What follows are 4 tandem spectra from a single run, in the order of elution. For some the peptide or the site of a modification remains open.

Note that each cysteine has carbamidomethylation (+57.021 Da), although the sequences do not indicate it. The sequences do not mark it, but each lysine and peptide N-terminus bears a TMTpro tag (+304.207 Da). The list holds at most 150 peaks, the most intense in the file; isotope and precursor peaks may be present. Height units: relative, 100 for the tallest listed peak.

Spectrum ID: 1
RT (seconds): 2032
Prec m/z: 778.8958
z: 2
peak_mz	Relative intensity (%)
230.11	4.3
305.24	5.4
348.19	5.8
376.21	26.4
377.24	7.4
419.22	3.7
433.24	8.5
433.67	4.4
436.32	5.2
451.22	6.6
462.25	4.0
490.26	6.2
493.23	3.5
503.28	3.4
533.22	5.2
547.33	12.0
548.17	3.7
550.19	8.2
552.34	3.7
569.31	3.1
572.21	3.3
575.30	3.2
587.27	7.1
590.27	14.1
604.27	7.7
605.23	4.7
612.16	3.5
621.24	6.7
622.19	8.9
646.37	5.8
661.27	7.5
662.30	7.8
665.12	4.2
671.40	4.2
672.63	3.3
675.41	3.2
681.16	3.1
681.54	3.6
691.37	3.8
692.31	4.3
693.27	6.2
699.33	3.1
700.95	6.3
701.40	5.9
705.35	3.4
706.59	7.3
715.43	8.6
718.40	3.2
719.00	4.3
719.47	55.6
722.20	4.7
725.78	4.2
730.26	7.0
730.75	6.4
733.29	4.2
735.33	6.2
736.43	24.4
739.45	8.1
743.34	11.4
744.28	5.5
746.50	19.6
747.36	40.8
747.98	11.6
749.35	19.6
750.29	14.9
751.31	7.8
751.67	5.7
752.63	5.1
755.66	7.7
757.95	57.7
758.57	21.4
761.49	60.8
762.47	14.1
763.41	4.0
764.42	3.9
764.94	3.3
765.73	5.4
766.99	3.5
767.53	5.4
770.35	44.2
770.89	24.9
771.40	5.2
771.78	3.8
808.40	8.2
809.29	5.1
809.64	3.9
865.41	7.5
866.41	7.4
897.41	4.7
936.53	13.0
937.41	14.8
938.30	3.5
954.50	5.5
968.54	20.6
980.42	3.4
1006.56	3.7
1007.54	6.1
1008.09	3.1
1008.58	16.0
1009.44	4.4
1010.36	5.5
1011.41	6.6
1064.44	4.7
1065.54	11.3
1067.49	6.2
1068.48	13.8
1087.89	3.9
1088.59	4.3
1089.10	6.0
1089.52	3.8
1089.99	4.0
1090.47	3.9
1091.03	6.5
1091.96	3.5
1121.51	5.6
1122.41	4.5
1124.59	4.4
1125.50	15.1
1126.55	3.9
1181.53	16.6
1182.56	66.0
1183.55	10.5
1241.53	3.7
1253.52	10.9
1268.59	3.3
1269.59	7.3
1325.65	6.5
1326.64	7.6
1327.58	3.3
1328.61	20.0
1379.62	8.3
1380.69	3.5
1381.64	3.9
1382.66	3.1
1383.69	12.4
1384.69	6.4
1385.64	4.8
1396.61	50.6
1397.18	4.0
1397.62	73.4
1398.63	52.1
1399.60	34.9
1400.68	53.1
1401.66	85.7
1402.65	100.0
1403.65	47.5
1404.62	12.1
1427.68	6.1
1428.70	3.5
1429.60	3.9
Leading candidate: AGGGGGFGAAGGFGGR [90%]
Chemical formula: C61[13C]7H102N20[15N]2O20
Bond coverage: 13 of 15
From protein: Keratin, type II cytoskeletal 2 epidermal (KRT2, P35908)
Residues: 77-92
Precursor neutral mass: 1555.777 Da
Cleavage: one end was not made by the enzyme
What each peak is: 770.35 (parent-18^2+); 376.21 (b_1); 749.35 (y_9); 1181.53 (y_15); 936.53 (b_9); 547.33 (b_4); 433.24 (b_2); 808.40 (b_7); 550.19 (y_6); 865.41 (b_8); 661.27 (b_6); 377.24 (b_1 M+1); 621.24 (y_7); 1325.65 (b_14); 490.26 (b_3); 1067.49 (y_13); 1007.54 (b_10); 348.19 (a_1); 1121.51 (b_12); 436.32 (y_4); 809.29 (b_7 M+1); 1064.44 (b_11); 1122.41 (b_12 M+1); 1124.59 (y_14); 692.31 (y_8); 462.25 (a_3); 548.17 (b_4 M+1); 419.22 (y_4-17); 493.23 (y_5); 1268.59 (b_13)

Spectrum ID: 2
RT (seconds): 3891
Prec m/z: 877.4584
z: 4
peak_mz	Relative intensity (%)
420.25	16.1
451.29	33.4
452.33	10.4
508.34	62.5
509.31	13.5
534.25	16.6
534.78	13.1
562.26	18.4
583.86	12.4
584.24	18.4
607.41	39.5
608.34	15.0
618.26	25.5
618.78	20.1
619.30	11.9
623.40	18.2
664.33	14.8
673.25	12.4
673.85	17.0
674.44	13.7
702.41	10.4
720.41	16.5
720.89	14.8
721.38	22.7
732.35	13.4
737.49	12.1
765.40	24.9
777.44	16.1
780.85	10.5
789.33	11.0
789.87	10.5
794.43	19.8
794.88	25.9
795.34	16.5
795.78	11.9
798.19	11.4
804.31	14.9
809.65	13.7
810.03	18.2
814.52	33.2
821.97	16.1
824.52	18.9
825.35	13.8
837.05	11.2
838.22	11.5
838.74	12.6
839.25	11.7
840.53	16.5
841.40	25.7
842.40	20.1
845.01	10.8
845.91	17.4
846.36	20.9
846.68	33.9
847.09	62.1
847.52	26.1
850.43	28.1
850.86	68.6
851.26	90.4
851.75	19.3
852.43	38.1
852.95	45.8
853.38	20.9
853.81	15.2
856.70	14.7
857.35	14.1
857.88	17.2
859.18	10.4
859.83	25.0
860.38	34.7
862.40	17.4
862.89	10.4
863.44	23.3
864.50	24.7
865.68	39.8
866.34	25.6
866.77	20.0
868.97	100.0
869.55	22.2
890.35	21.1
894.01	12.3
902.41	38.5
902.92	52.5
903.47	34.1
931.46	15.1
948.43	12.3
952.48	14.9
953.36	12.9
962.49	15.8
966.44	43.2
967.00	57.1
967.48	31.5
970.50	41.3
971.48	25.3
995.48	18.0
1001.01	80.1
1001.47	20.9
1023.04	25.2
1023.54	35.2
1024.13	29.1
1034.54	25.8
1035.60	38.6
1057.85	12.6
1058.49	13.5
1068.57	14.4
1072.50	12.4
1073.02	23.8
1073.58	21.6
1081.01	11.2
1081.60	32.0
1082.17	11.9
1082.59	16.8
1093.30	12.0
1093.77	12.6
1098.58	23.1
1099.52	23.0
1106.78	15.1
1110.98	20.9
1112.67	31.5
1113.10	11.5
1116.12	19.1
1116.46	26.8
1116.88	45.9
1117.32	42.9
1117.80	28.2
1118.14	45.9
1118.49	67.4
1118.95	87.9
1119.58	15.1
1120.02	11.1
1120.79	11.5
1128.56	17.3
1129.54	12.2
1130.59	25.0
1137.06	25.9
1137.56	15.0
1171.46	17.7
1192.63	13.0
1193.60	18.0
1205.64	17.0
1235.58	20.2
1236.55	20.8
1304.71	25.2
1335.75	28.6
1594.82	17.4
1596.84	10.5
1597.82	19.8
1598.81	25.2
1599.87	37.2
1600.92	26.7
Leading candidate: KTQTVCNFTDGALVQHQEW(+31.99)DGK [90%]
Chemical formula: C134[13C]21H243N35[15N]6O48S
Bond coverage: 11 of 21
From protein: Fatty acid-binding protein 5 (FABP5, Q01469)
Residues: 82-103
Precursor neutral mass: 3505.804 Da
What each peak is: 508.34 (y_2); 967.00 (b_12^2+); 970.50 (y_5); 902.41 (b_10^2+); 1023.54 (b_13^2+); 846.68 (b_17^3+); 451.29 (y_1); 841.40 (y_4); 971.48 (y_5 M+1); 1098.58 (y_6); 1235.58 (y_7); 623.40 (y_3); 509.31 (y_2 M+1); 737.49 (b_1); 452.33 (y_1 M+1)

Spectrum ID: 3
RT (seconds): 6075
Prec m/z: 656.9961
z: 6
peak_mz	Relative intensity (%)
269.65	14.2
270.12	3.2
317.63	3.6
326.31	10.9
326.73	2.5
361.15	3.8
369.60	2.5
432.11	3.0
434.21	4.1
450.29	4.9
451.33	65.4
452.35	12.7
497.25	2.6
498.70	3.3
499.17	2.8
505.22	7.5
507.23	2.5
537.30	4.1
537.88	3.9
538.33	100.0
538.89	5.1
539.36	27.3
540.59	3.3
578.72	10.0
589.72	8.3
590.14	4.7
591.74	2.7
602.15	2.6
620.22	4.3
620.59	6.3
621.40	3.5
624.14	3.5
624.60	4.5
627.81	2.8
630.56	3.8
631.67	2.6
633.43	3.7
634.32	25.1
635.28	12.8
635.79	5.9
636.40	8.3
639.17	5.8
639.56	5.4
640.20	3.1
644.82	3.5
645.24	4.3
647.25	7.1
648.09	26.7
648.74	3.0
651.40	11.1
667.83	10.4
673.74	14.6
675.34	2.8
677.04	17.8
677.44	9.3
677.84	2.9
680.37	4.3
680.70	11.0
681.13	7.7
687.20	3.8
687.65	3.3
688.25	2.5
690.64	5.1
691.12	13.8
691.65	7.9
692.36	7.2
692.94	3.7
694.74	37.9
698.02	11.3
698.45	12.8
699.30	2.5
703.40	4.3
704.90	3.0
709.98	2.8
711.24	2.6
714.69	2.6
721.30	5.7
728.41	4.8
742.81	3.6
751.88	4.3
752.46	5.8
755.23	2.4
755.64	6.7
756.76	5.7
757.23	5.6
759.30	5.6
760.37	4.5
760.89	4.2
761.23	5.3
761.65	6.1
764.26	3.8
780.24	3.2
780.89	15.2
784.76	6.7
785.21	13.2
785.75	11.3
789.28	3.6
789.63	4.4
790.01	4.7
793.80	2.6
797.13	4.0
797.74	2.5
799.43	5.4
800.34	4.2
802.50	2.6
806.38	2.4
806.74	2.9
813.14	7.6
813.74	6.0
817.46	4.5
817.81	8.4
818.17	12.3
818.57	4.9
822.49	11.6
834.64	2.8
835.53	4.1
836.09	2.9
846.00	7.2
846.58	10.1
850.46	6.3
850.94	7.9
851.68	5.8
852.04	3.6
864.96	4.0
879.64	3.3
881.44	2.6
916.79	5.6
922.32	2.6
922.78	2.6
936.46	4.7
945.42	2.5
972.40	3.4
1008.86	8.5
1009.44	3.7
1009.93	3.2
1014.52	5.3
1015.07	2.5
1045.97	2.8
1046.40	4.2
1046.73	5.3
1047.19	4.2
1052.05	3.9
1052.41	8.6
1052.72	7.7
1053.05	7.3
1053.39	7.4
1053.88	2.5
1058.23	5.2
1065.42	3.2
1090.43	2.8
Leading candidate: EAESCDCLQGFQLTHSLGGGTGSGM(+15.99)GTLLISK via the M+1 peak [80%] / EAESCDCLQGFQLTHSLGGGTGSGM(+15.99)GTLLLSK via the M+1 peak [10%]
The I/L forms fit the peaks equally well.
Precursor neutral mass: 3935.933 Da (M+1 peak)
What each peak is (best match): 538.33 (y_2); 451.33 (y_1); 634.32 (b_3); 269.65 (y_2^2+); 635.28 (b_3 M+1); 452.35 (y_1 M+1); 651.40 (y_3); 326.31 (y_3^2+); 505.22 (b_2); 721.30 (b_4); 881.44 (b_5)

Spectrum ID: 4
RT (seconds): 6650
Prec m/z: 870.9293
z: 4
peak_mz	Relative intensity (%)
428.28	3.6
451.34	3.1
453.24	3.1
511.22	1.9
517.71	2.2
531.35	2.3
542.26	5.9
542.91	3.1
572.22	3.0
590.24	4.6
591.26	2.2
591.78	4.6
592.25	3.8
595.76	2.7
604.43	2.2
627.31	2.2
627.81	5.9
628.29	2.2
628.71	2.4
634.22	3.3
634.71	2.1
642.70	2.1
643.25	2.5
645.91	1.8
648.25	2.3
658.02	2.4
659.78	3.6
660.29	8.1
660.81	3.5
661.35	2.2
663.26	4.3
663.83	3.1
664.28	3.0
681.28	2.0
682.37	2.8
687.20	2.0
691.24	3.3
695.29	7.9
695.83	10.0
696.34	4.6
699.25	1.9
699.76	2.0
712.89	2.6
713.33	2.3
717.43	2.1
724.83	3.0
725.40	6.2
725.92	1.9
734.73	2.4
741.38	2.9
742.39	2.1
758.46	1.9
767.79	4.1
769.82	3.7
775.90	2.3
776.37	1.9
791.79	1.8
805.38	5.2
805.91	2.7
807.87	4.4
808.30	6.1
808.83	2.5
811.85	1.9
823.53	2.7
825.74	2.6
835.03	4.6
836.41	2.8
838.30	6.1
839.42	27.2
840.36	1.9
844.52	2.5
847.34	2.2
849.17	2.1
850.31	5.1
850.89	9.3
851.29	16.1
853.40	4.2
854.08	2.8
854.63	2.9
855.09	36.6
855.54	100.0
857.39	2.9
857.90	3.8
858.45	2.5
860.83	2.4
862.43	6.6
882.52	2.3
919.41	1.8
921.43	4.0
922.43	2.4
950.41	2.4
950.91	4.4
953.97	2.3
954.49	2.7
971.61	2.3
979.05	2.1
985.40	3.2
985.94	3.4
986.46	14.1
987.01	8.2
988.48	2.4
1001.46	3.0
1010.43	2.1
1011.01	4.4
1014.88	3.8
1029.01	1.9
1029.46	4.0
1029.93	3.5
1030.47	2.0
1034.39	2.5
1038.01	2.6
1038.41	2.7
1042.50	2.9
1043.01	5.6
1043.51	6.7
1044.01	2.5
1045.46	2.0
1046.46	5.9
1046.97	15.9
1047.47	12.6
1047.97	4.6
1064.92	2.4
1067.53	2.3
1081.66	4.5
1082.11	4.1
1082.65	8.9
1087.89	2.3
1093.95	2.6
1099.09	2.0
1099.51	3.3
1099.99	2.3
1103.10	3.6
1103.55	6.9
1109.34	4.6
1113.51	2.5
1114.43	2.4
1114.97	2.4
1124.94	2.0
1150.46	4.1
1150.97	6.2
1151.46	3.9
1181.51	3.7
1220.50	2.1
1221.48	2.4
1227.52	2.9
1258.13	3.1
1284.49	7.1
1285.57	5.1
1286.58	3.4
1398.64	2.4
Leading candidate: LLEM(+31.99)NLMHAPQVADAILGNQM(+15.99)FTHYDR [60%] / LLEMNLM(+31.99)HAPQVADAILGNQM(+15.99)FTHYDR [30%]
The peaks do not settle the modification site.
From protein: Clathrin heavy chain 1 (CLTC, Q00610)
Residues: 584-610
Precursor neutral mass: 3479.688 Da
What each peak is (best match): 1046.97 (y_18^2+); 986.46 (b_15^2+); 695.83 (b_9^2+); 660.29 (b_3); 1284.49 (y_10); 838.30 (y_6); 1285.57 (y_10 M+1); 590.24 (y_4); 1181.51 (b_7); 691.24 (y_5); 985.40 (y_7); 1227.52 (y_9); 1113.51 (y_8); 531.35 (b_2); 591.26 (y_4 M+1)

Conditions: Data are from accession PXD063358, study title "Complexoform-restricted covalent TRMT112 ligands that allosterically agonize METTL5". This one is from Homo sapiens. Conditions of this sample: strain: Ramos; material: cells; extract: streptavidin enrichment of probe-labelled proteins (protein-directed ABPP); method: TMT multiplex, MS3, Orbitrap; multiplexed conditions: DMSO or competitors FWG-1A, FWG-1B, FWG-2A, FWG-2B (50 µM, 3 h) followed by alkyne probes FWG-3A, FWG-3B, FWG-4A, FWG-4B (10 µM, 1 h); fraction: 08. Cleavage enzyme: trypsin. Acquired with CID fragmentation. The fragment scans are low resolution (about ±0.5 m/z).